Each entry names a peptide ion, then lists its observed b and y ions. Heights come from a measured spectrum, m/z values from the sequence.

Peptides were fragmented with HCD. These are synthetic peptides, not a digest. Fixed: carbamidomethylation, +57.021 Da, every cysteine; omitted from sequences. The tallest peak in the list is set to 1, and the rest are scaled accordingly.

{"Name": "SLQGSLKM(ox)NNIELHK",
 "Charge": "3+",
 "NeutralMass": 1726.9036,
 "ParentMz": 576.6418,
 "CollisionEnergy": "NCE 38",
 "peaks": [[147.113, 0.441, "y1"], [201.123, 0.677, "b2"], [284.172, 1.000, "y2"], [329.182, 0.092, "b3"], [386.203, 0.061, "b4"], [397.256, 0.378, "y3"], [526.298, 0.486, "y4"], [571.803, 0.168, "y9++"], [628.345, 0.080, "y10++"], [639.382, 0.271, "y5"], [671.861, 0.062, "y11++"], [700.372, 0.210, "y12++"], [753.425, 0.150, "y6"], [867.468, 0.275, "y7"], [1014.504, 0.279, "y8"], [1142.599, 0.084, "y9"]]}

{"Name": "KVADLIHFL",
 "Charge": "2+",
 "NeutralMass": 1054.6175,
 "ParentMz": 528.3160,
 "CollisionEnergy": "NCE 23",
 "peaks": [[228.171, 0.166, "b2"], [279.170, 0.482, "y2"], [299.208, 0.046, "b3"], [389.235, 0.774, "b7++"], [414.235, 0.160, "b4"], [416.229, 0.362, "y3"], [462.769, 1.000, "b8++"], [527.319, 0.074, "b5"], [529.313, 0.115, "y4"], [640.403, 0.280, "b6"], [642.397, 0.161, "y5"], [757.424, 0.118, "y6"], [777.462, 0.605, "b7"], [828.461, 0.893, "y7"], [927.530, 0.570, "y8"]]}

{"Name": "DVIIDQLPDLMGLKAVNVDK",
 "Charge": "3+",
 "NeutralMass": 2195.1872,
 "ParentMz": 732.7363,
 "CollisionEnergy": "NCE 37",
 "peaks": [[147.113, 0.370, "y1"], [215.103, 1.000, "b2"], [262.140, 0.252, "y2"], [328.187, 0.489, "b3"], [475.251, 0.158, "y4"], [574.320, 0.148, "y5"], [645.357, 0.165, "y6"], [700.384, 0.612, "y13++"], [773.452, 0.106, "y7"], [797.440, 0.194, "b7"], [878.469, 0.115, "y16++"], [943.557, 0.364, "y9"], [1074.598, 0.266, "y10"], [1302.709, 0.211, "y12"], [1399.761, 0.607, "y13"]]}

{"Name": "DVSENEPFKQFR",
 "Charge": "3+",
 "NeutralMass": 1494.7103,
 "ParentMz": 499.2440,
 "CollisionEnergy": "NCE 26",
 "peaks": [[175.119, 0.013, "y1"], [215.103, 0.073, "b2"], [302.135, 0.003, "b3"], [322.187, 0.009, "y2"], [411.735, 0.027, "y6++"], [450.246, 0.016, "y3"], [476.256, 0.005, "y7++"], [533.277, 0.076, "y8++"], [578.341, 0.009, "y4"], [597.799, 0.056, "y9++"], [641.315, 1.000, "y10++"], [690.849, 0.003, "y11++"], [725.409, 0.005, "y5"], [822.462, 0.106, "y6"], [951.505, 0.010, "y7"], [1065.548, 0.014, "y8"]]}

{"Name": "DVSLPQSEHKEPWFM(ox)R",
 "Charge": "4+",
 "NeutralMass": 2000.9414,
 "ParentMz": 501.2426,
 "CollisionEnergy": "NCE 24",
 "peaks": [[175.119, 0.002, "y1"], [215.103, 0.142, "b2"], [302.135, 0.019, "b3"], [322.154, 0.003, "y2"], [376.681, 0.044, "y5++"], [454.880, 0.001, "y10+++"], [469.223, 0.011, "y3"], [497.235, 0.016, "b9++"], [497.566, 0.007, "y11+++"], [505.250, 0.015, "y7++"], [512.271, 0.004, "b5"], [529.917, 1.000, "y12+++"], [567.612, 0.069, "y13+++"], [573.779, 0.019, "y8++"], [596.623, 0.241, "y14+++"], [638.301, 0.006, "y9++"], [655.302, 0.005, "y4"], [681.817, 0.048, "y10++"], [745.846, 0.025, "y11++"], [752.355, 0.047, "y5"], [794.372, 0.506, "y12++"], [881.397, 0.008, "y6"], [1009.492, 0.002, "y7"]]}

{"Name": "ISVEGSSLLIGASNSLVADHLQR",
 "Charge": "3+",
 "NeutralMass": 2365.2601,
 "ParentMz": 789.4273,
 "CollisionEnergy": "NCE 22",
 "peaks": [[175.119, 0.023, "y1"], [201.123, 0.390, "b2"], [277.164, 0.013, "y4++"], [300.192, 0.009, "b3"], [303.178, 0.015, "y2"], [416.262, 0.015, "y3"], [429.234, 0.012, "b4"], [553.320, 0.024, "y4"], [573.288, 0.028, "b6"], [576.810, 0.018, "y10++"], [620.326, 0.020, "y11++"], [655.844, 0.030, "y12++"], [660.320, 0.028, "b7"], [668.347, 0.025, "y5"], [684.355, 0.146, "y13++"], [739.385, 0.045, "y6"], [740.897, 0.099, "y14++"], [773.404, 0.027, "b8"], [797.439, 0.106, "y15++"], [838.453, 0.031, "y7"], [853.981, 0.211, "y16++"], [886.488, 0.024, "b9"], [897.497, 0.225, "y17++"], [969.524, 0.017, "y19++"], [1038.569, 0.014, "y9"], [1083.579, 1.000, "y21++"], [1152.612, 0.013, "y10"]]}